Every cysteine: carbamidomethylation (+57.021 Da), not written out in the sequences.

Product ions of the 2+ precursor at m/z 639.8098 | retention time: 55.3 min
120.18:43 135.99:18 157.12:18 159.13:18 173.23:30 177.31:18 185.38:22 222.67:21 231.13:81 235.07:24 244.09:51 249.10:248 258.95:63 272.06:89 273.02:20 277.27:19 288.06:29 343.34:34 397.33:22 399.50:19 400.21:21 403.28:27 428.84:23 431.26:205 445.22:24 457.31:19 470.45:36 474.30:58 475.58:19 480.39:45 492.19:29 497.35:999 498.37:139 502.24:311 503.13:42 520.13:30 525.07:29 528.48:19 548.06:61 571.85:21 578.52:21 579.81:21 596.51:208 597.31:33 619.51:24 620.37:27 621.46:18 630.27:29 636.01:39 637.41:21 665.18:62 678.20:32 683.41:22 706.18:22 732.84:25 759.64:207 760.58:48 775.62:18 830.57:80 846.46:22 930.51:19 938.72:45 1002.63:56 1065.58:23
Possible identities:
* EFGDAYVPGAPR: 0.99
Modifications: none
Chemical formula: C58H83N15O18
Theoretical neutral mass: 1277.6041 Da
Explained intensity: 65%
Backbone bonds with an ion: 7 of 11
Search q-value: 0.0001
Order not fixed by the main ion series: E1-F2, G3-D4, A10-R12
Fragment assignments: y3 +APR 343.34; y4 +G 400.21; y5 +P 497.35; y6 +V 596.51; y7 +Y 759.64; y8 +A 830.57; y10 +GD 1002.63; b2 +EF 277.27; b6 683.41; y5-NH3 480.39; b4-H2O 431.26; a2 249.10; b5-H2O or y10²⁺ 502.24; immonium F 120.18; y5 13C 498.37; y6 13C 597.31; y7 13C 760.58

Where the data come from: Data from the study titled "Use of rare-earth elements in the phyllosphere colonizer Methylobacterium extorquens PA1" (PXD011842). The sample was taken from Methylorubrum extorquens PA1. Protein cleavage by trypsin. Measured on Orbitrap Fusion (HCD). Fragments were measured at unit resolution, so match them within 0.5 m/z.